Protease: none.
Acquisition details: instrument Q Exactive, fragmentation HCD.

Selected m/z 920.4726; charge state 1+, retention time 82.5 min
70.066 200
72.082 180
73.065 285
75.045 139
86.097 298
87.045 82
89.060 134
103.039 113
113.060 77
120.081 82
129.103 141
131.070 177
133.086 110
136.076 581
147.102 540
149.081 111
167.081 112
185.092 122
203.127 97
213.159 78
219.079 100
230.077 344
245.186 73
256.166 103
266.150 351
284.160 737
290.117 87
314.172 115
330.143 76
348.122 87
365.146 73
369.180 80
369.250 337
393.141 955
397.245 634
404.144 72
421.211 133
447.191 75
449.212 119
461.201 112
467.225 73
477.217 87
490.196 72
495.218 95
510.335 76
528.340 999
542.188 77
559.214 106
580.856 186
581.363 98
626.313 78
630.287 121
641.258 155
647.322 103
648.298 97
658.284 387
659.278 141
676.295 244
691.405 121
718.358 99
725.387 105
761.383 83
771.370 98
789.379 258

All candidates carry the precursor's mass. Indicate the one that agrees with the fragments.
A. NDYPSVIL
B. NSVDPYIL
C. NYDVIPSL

Option A. b and y ions that find a matching peak: 8 for A, 3 for B and 3 for C.

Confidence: 99%
Labelled peaks: 70.066 is Imm-P | 72.082 is Imm-V | 86.097 is Imm-L/I | 136.076 is Imm-Y | 167.081 is PS-H2O internal | 185.092 is PS internal | 213.159 is VI internal | 230.077 is b2+ | 245.186 is y2+ | 266.150 is PSV-H2O internal | 284.160 is PSV internal | 365.146 is a3+ | 393.141 is b3+ | 397.245 is PSVI internal | 490.196 is b4+ | 510.335 is y5-H2O+ | 528.340 is y5+ | 559.214 is b5-H2O+ | 648.298 is a6+ | 658.284 is b6-H2O+ | 676.295 is b6+ | 691.405 is y6+ | 761.383 is a7+ | 771.370 is b7-H2O+ | 789.379 is b7+